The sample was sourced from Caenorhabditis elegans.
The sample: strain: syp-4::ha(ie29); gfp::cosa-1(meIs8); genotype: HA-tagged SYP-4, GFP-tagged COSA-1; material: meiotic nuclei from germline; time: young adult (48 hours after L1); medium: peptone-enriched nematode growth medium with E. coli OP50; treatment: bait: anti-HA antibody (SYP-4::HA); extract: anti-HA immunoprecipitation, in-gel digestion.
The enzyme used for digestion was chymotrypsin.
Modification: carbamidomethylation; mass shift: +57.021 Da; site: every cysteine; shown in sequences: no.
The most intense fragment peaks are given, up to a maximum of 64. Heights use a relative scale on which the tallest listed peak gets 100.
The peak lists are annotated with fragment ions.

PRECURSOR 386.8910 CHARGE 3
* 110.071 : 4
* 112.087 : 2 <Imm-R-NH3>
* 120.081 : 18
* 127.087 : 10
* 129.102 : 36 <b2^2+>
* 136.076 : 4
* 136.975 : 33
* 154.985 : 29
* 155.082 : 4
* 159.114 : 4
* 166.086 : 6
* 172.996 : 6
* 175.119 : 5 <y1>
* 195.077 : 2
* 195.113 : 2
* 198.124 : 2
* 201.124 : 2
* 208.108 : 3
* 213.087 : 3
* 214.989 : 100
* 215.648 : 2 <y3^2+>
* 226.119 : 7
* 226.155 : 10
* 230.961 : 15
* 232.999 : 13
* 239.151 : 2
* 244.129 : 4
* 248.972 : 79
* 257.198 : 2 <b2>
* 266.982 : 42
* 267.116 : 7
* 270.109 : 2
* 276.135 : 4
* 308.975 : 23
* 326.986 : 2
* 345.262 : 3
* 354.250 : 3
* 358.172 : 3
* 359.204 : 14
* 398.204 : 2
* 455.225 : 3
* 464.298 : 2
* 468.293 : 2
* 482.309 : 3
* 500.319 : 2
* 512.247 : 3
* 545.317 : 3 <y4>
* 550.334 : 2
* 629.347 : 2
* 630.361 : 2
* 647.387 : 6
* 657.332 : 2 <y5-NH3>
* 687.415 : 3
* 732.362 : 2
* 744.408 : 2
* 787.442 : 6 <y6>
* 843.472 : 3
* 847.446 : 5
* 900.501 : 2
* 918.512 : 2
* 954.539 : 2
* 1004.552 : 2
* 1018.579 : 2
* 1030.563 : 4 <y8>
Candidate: KKDLEDRVR
How sure: 85%
Other candidates: none in contention
PTMs: none
Calculated monoisotopic mass: 1157.6517 Da
Mass error: -0.4 ppm
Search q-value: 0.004
Protein: Pinin/SDK/MemA protein domain-containing protein (pnn-1, Q95ZQ5)
Location: 293-301
Taxon: Caenorhabditis elegans
Peptide ends: one end was not made by the enzyme